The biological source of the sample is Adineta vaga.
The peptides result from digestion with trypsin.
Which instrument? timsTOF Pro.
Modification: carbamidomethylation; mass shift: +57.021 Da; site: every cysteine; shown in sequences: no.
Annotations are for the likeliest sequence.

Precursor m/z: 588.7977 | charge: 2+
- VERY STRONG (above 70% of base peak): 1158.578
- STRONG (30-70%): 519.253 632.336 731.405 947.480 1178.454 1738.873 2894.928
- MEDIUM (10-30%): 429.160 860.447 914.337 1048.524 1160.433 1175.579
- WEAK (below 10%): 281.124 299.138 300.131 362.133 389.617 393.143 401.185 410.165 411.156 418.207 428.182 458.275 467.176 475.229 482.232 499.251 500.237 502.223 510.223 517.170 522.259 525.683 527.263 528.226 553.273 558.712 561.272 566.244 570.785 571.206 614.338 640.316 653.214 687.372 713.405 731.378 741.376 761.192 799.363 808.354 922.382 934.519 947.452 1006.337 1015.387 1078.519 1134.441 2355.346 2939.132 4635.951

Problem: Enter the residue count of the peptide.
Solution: 10 residues.

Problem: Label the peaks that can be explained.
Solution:
y3 +QDR 418.21
y4 +T 519.25
y5 +L 632.34
y6 +V 731.41
y7 +E 860.45
y8 +S 947.48
y9 +T 1048.52
y4-NH3 502.22
b3-H2O 299.14
b4-H2O 428.18
b4-NH3 429.16
b5-NH3 528.23
b7-H2O 741.38

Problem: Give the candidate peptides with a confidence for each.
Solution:
- QTSEVLTQDR (0.99)

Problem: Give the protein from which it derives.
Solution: WD repeat domain phosphoinositide-interacting protein 2 (XAT740_LOCUS28552, A0A815DE46, Adineta ricciae), residues 329 to 338 (other genes whose proteins hold it: 12).

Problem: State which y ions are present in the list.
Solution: y3, y4, y5, y6, y7, y8 and y9.